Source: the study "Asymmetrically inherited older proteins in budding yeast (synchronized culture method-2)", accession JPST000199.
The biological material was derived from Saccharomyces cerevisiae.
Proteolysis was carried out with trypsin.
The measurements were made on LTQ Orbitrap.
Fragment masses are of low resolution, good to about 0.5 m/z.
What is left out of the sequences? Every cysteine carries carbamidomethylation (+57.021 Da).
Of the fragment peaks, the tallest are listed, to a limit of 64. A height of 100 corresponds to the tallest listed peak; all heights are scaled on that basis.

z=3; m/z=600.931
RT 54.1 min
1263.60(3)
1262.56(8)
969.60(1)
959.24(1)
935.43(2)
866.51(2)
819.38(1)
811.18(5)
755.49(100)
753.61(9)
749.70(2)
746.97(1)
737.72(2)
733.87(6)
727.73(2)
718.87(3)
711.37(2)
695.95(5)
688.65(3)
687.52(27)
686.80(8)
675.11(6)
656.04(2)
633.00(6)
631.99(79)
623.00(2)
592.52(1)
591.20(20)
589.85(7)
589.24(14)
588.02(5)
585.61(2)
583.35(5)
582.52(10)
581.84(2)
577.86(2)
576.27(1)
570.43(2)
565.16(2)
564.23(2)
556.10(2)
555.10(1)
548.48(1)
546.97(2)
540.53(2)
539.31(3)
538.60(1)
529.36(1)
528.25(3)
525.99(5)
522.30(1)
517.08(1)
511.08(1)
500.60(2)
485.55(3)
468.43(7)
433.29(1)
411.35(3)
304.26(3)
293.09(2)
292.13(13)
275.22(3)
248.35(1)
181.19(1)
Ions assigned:
275.22	b2-H2O
Top candidate: YELIAEESEDDSESGK
Estimated confidence: 0.85
Alternatives: none of these (0.15)
Formula: C74H113N17O35
Calculated monoisotopic mass: 1799.7585 Da
Explained intensity: 1%
Cleavages seen: 0 of 15
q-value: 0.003
Protein match: DNA-directed RNA polymerase II subunit RPB2 (RPB2, P08518)
Organism: Saccharomyces cerevisiae
Measured neutral mass: 1799.771 Da